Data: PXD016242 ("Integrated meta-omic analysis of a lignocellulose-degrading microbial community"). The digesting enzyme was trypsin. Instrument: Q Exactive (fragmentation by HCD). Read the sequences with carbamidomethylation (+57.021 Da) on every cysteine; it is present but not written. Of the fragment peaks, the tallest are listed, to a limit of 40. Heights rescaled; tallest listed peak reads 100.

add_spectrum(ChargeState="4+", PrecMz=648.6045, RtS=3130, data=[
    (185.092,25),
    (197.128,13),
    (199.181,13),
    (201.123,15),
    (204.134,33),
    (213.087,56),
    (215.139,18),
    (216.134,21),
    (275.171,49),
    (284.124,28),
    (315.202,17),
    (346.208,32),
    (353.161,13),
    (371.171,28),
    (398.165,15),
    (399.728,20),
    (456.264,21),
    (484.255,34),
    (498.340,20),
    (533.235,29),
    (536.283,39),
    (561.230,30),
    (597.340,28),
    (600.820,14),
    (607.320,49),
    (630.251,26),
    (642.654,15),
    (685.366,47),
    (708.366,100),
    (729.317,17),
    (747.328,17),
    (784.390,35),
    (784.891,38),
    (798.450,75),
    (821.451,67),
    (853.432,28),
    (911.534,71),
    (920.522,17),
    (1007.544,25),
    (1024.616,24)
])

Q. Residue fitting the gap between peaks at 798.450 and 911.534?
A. Gap 113.084: leucine or isoleucine (L/I), residue mass 113.084.

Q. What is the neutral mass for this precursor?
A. Mass (neutral) 2590.389 Da, computed as (m/z − 1.00728) × 4.

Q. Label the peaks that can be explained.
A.
- 204.134: y(2)
- 275.171: y(3)
- 346.208: y(4)
- 536.283: y(5)
- 607.320: y(6)
- 708.366: y(7)
- 821.451: y(8)
- 920.522: y(9)
- 1007.544: y(10)
- 784.390: y(16)++
- 216.134: b(2)
- 315.202: b(3)
- 685.366: b(6)
- 798.450: b(7)
- 399.728: b(7)++
- 911.534: b(8)
- 1024.616: b(9)
- 185.092: int(PS)
- 197.128: int(VP)
- 213.087: int(PD)
- 215.139: int(LT)
- 284.124: int(PDA)
- 353.161: int(PSW-H2O)
- 371.171: int(PSW)
- 398.165: int(PDAGG)
- 484.255: int(PSWI)
- 561.230: int(PDAGGY)
- 597.340: int(PSWIL)
- 784.891: y(16)++ isotope

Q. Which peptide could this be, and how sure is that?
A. SKVPSWILIPDAGGYSVLTAW(kyn)AAGK
Estimated confidence: 0.90
Close rivals: none found

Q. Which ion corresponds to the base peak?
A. The identity of the m/z 708.366 peak is y(7): the last 7 residues (TAWAAGK), charge 1+.

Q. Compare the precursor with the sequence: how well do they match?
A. Theory gives m/z 648.6022; the error is then +3.6 ppm.

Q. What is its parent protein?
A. Corrinoid/iron-sulfur protein large subunit (acsC, F4LVQ0, Tepidanaerobacter acetatoxydans), residues 360 to 384.

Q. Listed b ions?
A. b2, b3, b6, b7, b8 and b9.